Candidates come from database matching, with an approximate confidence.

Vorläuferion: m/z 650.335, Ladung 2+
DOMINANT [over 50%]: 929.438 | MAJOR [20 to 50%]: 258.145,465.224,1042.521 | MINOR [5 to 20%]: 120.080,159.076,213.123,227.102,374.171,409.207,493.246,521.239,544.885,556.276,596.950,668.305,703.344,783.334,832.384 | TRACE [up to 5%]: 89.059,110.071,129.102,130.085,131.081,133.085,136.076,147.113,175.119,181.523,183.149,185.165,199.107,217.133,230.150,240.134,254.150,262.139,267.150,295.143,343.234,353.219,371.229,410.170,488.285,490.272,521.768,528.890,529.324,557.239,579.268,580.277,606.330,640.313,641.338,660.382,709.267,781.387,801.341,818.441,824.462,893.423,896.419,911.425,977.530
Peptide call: TGVLPEFFFDK, 0.99
Modified residues: none; Molecular formula: C64H90N12O17; Theoretical neutral mass: 1298.6547 Da; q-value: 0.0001; Protein's organism: Pisum sativum; Neutral mass: 1298.655 Da
Fragment matches: 147.113: y_1, 262.139: y_2, 409.207: y_3, 556.276: y_4, 703.344: y_5, 832.384: y_6, 929.438: y_7, 465.224: y_7++, 1042.521: y_8, 521.768: y_8++, 159.076: b_2, 258.145: b_3, 371.229: b_4, 129.102: y_1-H2O, 130.085: y_1-NH3, 911.425: y_7-H2O, 240.134: b_3-H2O, 353.219: b_4-H2O, 131.081: a_2, 230.150: a_3, 343.234: a_4, 199.107: int. PE-CO, 227.102: int. PE, 267.150: int. FF-CO, 295.143: int. FF, 374.171: int. PEF, 410.170: int. FFD, 521.239: int. PEFF, 557.239: int. FFFD, 668.305: int. PEFFF, 783.334: int. PEFFFD, 120.080: immonium F

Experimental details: Organism of origin: Lathyrus oleraceus. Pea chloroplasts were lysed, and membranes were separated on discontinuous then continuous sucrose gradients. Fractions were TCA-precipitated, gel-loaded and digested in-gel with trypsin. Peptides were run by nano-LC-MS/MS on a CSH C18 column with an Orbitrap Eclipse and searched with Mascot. Proteins were cut into peptides with trypsin. Run on Orbitrap Eclipse.